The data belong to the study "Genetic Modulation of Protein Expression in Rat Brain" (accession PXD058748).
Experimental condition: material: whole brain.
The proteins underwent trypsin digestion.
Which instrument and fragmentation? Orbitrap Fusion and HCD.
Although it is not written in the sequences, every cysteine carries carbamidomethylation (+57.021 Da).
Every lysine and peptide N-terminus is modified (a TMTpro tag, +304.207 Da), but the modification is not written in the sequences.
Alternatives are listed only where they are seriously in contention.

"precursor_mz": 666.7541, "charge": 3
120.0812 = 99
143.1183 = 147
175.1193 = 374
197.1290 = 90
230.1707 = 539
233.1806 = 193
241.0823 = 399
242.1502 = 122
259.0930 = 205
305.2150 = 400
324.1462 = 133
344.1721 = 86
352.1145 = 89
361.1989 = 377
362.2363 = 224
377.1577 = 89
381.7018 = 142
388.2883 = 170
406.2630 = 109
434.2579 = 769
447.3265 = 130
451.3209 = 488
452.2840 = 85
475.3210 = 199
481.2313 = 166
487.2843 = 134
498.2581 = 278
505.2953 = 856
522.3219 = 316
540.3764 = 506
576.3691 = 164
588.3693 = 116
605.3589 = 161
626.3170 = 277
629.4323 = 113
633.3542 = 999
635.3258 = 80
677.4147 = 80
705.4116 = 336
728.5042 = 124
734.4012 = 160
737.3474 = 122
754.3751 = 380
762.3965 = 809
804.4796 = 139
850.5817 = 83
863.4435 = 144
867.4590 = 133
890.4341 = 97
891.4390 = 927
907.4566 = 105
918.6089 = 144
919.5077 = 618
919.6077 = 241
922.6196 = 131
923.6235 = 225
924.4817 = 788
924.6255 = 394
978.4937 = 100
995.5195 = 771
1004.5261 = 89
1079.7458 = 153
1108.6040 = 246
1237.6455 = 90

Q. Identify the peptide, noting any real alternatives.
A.
- GLTEVDPVKK, very high

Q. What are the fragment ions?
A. 451.3209 (y1); 1079.7458 (y4); 540.3764 (y4^2+); 362.2363 (b1); 475.3210 (b2); 576.3691 (b3); 705.4116 (b4); 804.4796 (b5); 919.5077 (b6); 447.3265 (a2); 677.4147 (a4); 305.2150 (intact tag)

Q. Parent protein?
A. Elongator complex protein 1 (Elp1, Q8VHU4), residues 40 to 49; the same sequence is also encoded elsewhere (other genes: 1).